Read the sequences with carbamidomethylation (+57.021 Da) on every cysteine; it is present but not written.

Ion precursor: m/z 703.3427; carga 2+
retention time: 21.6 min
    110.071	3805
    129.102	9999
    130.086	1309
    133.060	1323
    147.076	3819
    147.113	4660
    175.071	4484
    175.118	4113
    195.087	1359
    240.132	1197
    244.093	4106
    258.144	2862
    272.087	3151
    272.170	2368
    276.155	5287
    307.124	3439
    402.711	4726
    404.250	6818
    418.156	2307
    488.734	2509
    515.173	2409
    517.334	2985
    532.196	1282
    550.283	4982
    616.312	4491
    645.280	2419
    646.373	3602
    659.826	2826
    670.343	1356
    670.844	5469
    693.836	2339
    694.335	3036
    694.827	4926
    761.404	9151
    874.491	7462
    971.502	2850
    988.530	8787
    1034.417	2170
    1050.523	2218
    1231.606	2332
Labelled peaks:
129.10,y1-H2O
761.40,y6
988.53,y8
874.49,y7
404.25,y3
276.16,y2
550.28,y9-NH3^2
694.83,precursor-NH3^2
147.11,y1
616.31,y10^2
175.07,b2
244.09,DQ internal
147.08,a2
646.37,y5
272.09,b3-H2O
694.34,precursor-H2O^2
517.33,y4
258.14,y2-H2O
971.50,y8-NH3
659.83,y11^2
645.28,b6
515.17,b5-NH3
1231.61,y10
418.16,b4
130.09,y1-NH3
532.20,b5
Best candidate: SSDQNLDEIKEK (confidence 0.99)
Molecular formula: C57H96N16O25 | Calculated mass: 1404.6733 Da | Explained intensity: 75% | Protein match: Histone chaperone domain-containing protein (100679697, A0A7M7IXE8) | Residues: 158-169 | Taxon: Nasonia vitripennis | Neutral mass: 1404.671 Da | Order taken from the database: D3-Q4

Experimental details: The sample under study is from Nasonia vitripennis. Peptides were generated by digestion with trypsin. The instrument in this experiment was Q Exactive HF.